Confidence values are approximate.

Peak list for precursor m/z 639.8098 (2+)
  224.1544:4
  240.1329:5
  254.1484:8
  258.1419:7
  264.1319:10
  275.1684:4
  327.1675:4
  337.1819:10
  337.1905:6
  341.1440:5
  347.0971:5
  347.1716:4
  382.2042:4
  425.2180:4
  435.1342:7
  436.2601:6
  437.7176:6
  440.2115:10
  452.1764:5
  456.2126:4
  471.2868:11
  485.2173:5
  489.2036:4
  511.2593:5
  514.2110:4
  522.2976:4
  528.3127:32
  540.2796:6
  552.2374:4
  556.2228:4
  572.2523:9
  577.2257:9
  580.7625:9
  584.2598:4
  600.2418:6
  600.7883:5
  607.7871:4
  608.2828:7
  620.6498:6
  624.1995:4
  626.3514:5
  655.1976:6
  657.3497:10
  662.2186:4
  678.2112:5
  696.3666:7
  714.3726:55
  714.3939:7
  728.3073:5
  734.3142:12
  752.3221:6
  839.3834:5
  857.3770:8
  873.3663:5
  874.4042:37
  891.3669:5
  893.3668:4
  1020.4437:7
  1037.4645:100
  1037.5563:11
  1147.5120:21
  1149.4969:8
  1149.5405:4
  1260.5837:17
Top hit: LQYC[Carbamidomethyl]GEGPVQK
P(correct): 0.99
Modifications: carbamidomethylation on C4; Chemical formula: C55H87N15O18S; Mass error: -1.9 ppm; Matched intensity: 52%; Bond coverage: 7 of 10; From protein: Zgc:152830 (zgc:152830, A0A8C9Z9U1); Location: 250-260; Precursor neutral mass: 1277.605 Da; Order not shown by the fragments: L1-Q2, P8-V9, Q10-K11
Assigned peaks:
254.1484 int GPV
258.1419 y2-NH3
275.1684 y2
341.1440 int GEGP
347.0971 int C[Carbamidomethyl]GE
382.2042 int GPVQ
471.2868 y4
528.3127 y5
657.3497 y6
696.3666 y7-H2O
714.3726 y7
857.3770 y8-NH3
874.4042 y8
1020.4437 y9-NH3
1037.4645 y9
1147.5120 y10-H2O

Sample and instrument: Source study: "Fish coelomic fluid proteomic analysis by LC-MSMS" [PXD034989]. The study characterises the proteome of rainbow trout coelomic fluid and looks for proteins that explain why salmonid eggs stay viable after ovulation. Coelomic fluid from three salmonid species was compared with ovarian fluid from non-salmonid fishes. Rainbow trout coelomic fluid was also fractionated by gel filtration and anion exchange, and the fractions that preserved egg viability were analysed. The proteins underwent trypsin digestion. MS instrument: timsTOF Pro.